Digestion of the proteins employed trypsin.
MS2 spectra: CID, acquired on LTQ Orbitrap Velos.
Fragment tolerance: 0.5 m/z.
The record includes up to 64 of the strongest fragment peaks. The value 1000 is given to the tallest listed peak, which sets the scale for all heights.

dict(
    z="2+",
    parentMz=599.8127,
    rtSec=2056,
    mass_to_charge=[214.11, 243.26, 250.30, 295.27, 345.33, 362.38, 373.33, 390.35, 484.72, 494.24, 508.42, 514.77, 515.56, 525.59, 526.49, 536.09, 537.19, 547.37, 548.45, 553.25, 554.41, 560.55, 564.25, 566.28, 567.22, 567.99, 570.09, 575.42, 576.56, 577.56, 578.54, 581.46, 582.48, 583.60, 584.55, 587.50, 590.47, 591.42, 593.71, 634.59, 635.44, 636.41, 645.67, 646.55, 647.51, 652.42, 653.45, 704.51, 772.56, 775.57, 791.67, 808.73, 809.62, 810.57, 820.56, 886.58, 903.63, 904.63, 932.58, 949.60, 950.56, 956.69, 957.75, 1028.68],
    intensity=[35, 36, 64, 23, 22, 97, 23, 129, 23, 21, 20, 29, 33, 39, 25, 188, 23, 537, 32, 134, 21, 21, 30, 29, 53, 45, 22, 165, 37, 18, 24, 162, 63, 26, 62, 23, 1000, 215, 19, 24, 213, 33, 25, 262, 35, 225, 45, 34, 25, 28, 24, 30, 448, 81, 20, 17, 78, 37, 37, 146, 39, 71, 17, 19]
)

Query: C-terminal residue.
That is lysine (K).

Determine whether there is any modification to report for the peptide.
Reportable modification: yes; a heavy SILAC label on K11.

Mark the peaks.
- b(3), 243.26
- y(2), 250.30
- y(3)-NH3 or a(4), 362.38
- b(4)-NH3, 373.33
- b(4), 390.35
- y(9) 2+, 536.09
- y(5), 547.37
- y(5) 13C, 548.45
- b(5), 553.25
- b(5) 13C, 554.41
- parent-H2O 2+, 590.47
- b(6)-NH3, 635.44
- b(6)-NH3 13C, 636.41
- y(6), 646.55
- y(6) 13C, 647.51
- b(6), 652.42
- b(6) 13C, 653.45
- y(7)-H2O, 791.67
- y(7), 809.62
- y(7) 13C, 810.57
- b(8), 820.56
- b(9)-NH3, 932.58
- b(9), 949.60
- b(9) 13C, 950.56
- y(8), 956.69
- y(8) 13C, 957.75
- b(10)-H2O, 1028.68

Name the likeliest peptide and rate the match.
AGNFYVPAEPK[+6.0201], 0.99

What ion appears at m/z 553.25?
m/z 553.25 corresponds to b(5), i.e. the first 5 residues (AGNFY), charge 1+.

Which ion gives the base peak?
It is parent-H2O 2+ at m/z 590.47: the whole peptide after loss of water.

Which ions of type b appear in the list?
b3, b4, b5, b6, b8 and b9.